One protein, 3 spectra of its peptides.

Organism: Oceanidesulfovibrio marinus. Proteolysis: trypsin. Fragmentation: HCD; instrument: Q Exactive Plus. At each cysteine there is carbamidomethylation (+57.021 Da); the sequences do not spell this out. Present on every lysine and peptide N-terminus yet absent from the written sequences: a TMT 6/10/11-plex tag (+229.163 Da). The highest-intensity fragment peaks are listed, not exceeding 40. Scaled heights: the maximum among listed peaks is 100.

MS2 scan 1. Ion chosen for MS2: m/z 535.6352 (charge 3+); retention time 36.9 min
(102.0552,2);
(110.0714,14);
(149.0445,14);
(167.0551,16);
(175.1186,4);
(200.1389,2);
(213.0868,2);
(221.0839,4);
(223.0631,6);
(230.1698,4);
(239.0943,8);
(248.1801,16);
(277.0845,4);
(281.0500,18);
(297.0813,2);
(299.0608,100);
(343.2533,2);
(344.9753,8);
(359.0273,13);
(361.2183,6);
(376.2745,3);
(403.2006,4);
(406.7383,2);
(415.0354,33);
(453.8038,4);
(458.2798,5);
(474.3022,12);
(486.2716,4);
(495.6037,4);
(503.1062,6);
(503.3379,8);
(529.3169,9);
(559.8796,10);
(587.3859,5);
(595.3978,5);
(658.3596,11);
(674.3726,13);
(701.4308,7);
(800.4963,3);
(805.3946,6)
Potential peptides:
  EVAEM[+15.9949]VNIISVR, probability 0.99
Interpreted peaks:
- 102.0552: immonium E
- 175.1186: y1
- 230.1698: whole tag
- 361.2183: y3
- 458.2798: b2
- 474.3022: y4
- 529.3169: b3
- 587.3859: y5
- 658.3596: b4
- 701.4308: y6
- 800.4963: y7
- 805.3946: b5

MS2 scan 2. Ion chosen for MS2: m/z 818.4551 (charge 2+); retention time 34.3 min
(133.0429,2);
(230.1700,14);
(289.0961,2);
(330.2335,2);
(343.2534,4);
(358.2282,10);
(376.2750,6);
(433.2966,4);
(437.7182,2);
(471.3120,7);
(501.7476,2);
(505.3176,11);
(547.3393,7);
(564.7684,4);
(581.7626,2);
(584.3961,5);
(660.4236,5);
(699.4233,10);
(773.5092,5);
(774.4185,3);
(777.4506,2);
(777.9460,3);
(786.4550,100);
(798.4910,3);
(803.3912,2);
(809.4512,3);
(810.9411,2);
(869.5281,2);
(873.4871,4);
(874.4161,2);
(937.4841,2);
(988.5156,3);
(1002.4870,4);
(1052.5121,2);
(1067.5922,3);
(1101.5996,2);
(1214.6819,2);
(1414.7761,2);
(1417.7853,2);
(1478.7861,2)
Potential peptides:
  QLIDVAM[+15.9949]DEK, probability 0.99
Interpreted peaks:
- 230.1700: whole tag
- 330.2335: a1
- 358.2282: b1
- 376.2750: y1
- 471.3120: b2
- 505.3176: y2
- 584.3961: b3
- 699.4233: b4
- 774.4185: y5-CH4SO
- 786.4550: parent-CH4SO++
- 798.4910: b5
- 809.4512: parent-H2O++
- 869.5281: b6
- 873.4871: y6-CH4SO
- 937.4841: y6
- 988.5156: y7-CH4SO
- 1052.5121: y7
- 1067.5922: b8-CH4SO
- 1101.5996: y8-CH4SO
- 1214.6819: y9-CH4SO

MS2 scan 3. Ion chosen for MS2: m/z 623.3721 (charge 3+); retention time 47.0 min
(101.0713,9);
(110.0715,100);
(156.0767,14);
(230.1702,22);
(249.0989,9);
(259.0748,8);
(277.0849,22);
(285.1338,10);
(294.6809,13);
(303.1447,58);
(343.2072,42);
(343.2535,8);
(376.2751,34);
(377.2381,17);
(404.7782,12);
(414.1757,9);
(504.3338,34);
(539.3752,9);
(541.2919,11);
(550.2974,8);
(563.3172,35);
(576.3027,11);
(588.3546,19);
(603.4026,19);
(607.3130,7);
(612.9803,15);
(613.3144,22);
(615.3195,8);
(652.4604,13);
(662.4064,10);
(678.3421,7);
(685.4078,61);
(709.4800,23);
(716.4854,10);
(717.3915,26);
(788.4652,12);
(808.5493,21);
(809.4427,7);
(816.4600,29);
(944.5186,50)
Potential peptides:
  LPVIGVM[+15.9949]EVPPDK, probability 0.99
Interpreted peaks:
- 230.1702: whole tag
- 294.6809: y3++
- 343.2072: y4++
- 343.2535: b1
- 376.2751: y1
- 539.3752: b3
- 588.3546: y3
- 652.4604: b4
- 685.4078: y4
- 709.4800: b5
- 808.5493: b6

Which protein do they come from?
UTP--glucose-1-phosphate uridylyltransferase (galU, A0A6P1ZF85).

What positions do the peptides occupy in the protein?
EVAEMVNIISVR (91-102), QLIDVAMDEK (143-152), LPVIGVMEVPPDK (153-165).

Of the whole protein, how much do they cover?
35 of 289 residues covered (12%).